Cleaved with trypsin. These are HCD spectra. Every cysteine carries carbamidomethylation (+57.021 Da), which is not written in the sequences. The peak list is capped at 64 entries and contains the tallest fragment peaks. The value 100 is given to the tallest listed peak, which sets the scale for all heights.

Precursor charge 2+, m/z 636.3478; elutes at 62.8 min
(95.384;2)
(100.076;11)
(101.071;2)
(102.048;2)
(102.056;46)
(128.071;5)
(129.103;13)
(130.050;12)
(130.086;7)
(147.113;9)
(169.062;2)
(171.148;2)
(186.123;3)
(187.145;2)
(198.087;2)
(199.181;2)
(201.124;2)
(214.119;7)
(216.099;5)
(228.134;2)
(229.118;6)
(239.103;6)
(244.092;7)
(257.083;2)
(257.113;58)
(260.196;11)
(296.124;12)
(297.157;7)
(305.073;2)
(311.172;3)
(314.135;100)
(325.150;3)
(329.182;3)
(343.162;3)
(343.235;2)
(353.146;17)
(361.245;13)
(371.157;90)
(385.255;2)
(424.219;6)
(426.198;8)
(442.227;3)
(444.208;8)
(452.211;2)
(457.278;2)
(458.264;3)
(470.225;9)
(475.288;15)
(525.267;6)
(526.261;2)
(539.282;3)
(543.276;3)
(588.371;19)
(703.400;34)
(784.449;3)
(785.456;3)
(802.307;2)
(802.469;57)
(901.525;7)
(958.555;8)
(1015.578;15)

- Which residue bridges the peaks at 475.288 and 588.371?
  The match is leucine or isoleucine (L/I): gap 113.083, residue mass 113.084.

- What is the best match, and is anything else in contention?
  - [+27.9949]-VEGGVVDLNTLK	high, 90%

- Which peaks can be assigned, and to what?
  100.076 a1
102.056 imm E
128.071 b1
129.103 y1-H2O
130.086 y1-NH3
147.113 y1
198.087 internal NT-H2O
214.119 internal GGV
216.099 internal NT
228.134 internal LN
229.118 a2
239.103 b2-H2O
244.092 internal EGG
257.113 b2
260.196 y2
296.124 b3-H2O
311.172 internal LNT-H2O
314.135 b3
329.182 internal LNT
343.162 a4
343.235 y3-H2O
353.146 b4-H2O
361.245 y3
371.157 b4
442.227 a5
444.208 internal DLNT
452.211 b5-H2O
457.278 y4-H2O
458.264 y4-NH3
470.225 b5
475.288 y4
588.371 y5
703.400 y6
802.469 y7
958.555 y9
1015.578 y10

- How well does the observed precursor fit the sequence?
  With a calculated m/z of 636.3457, the error comes to +3.3 ppm.

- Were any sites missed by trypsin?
  None present.